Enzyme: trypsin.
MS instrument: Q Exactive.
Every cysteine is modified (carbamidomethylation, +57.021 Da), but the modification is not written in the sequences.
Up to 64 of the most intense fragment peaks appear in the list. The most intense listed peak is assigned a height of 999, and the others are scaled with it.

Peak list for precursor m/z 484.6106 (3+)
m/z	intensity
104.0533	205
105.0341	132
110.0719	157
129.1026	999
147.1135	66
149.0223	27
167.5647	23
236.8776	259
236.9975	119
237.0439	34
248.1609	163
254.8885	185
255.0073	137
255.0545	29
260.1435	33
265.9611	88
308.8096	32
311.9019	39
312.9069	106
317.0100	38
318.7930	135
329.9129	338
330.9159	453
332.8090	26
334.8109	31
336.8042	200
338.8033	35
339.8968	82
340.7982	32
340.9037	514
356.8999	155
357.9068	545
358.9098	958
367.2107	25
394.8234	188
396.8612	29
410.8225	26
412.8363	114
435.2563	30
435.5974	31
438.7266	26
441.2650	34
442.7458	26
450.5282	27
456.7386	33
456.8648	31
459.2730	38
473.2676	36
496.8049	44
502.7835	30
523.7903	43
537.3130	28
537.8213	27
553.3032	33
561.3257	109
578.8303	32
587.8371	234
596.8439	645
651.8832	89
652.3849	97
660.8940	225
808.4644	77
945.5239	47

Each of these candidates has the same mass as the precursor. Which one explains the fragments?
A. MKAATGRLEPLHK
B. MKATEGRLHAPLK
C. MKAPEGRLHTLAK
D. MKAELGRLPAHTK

Answer: D, MKAELGRLPAHTK.

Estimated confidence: 0.99
Fragment annotation:
147.1135: y1
248.1609: y2
496.8049: y9++
561.3257: y10++
596.8439: y11++
660.8940: y12++
260.1435: b2
129.1026: y1-H2O
367.2107: y3-H2O
587.8371: y11-H2O++
651.8832: y12-H2O++
652.3849: y12-NH3++
104.0533: imm(M)
110.0719: imm(H)